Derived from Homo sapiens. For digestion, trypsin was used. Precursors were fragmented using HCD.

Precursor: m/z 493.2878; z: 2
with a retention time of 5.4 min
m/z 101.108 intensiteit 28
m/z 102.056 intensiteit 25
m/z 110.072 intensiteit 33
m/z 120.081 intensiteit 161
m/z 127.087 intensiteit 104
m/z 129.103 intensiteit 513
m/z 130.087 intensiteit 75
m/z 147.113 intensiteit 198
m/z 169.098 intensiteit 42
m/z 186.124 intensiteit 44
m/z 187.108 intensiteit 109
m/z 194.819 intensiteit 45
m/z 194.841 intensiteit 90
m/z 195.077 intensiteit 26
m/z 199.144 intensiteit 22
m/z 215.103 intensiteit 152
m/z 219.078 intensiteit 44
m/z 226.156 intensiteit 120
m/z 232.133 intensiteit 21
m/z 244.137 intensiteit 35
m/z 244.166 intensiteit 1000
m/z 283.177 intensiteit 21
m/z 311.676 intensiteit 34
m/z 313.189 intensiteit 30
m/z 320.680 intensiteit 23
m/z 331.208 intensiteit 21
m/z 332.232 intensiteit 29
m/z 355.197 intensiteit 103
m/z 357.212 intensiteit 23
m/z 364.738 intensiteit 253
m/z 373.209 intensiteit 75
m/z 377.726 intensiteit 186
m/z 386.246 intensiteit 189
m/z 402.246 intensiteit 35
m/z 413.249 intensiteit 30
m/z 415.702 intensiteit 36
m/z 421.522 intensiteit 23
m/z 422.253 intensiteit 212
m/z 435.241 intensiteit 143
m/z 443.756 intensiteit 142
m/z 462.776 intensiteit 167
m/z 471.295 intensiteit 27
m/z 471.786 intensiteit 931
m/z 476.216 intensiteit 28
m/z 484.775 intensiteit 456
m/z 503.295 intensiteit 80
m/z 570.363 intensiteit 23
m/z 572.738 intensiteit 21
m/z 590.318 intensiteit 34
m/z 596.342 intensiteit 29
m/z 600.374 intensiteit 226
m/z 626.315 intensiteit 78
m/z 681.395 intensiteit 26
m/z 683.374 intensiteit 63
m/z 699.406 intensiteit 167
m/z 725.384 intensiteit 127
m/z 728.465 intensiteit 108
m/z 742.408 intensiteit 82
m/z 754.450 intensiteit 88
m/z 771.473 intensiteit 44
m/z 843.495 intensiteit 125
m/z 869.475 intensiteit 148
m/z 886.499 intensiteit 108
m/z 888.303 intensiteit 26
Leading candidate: [+43.0058]-VDKKVEPK (confidence 0.90); VDK[+43.0058]KVEPK (confidence 0.10)
Positional isomers that this scan does not fully resolve.
PTMs: carbamylation on the N-terminus
Chemical formula: C43H76N12O14
Theoretical neutral mass: 984.5604 Da
Share of listed intensity explained: 50%
Bonds covered: 6 of 7
Order not shown by the fragments: K4-V5
Matched peaks (best match): y2 244.166 | y1-H2O 129.103 | precursor-NH3(2+) 484.775 | y6(2+) 364.738 | y5 600.374 | y7(2+) 422.253 | y1 147.113 | b6-NH3 725.384 | y7 843.495 | y2-H2O 226.156 | y6 728.465 | y3-H2O 355.197 | b6 742.408 | y3 373.209 | y1-NH3 130.087 | y7-H2O(2+) 413.249 | b5-NH3 596.342 | imm. K 101.108 | internal DKKV 471.295 | imm. E 102.056 | internal KVE 357.212